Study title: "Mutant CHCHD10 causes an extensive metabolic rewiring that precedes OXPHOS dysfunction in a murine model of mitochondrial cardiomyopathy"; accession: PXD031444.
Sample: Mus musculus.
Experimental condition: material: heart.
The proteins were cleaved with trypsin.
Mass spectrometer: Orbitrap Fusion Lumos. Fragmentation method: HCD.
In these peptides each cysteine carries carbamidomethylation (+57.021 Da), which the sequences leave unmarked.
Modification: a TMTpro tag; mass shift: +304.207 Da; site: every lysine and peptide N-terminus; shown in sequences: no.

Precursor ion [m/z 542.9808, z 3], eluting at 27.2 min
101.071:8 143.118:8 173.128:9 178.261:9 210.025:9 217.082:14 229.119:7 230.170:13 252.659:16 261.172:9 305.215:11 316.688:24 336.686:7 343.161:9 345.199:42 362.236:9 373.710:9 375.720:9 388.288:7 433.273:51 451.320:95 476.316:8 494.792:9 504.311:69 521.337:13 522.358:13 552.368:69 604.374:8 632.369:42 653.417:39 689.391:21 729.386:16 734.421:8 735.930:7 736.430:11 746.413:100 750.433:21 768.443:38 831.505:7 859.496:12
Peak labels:
101.07  imm(Q)
217.08  internal DT
229.12  internal LD
305.22  tag ion
343.16  internal GGLD
362.24  b1
375.72  y4-H2O^2+
433.27  b2
451.32  y1
476.32  a3
504.31  b3
552.37  y2
604.37  a4
632.37  b4
653.42  y3
689.39  b5
729.39  b6-NH3
746.41  b6
750.43  y4-H2O
768.44  y4
831.51  a7
859.50  b7
Interpretation: GAAQGGLDTTK (confident, 99%)
Monoisotopic mass: 1625.9234 Da; Matched intensity: 75%; Taxon: Mus musculus; Order taken from the database: none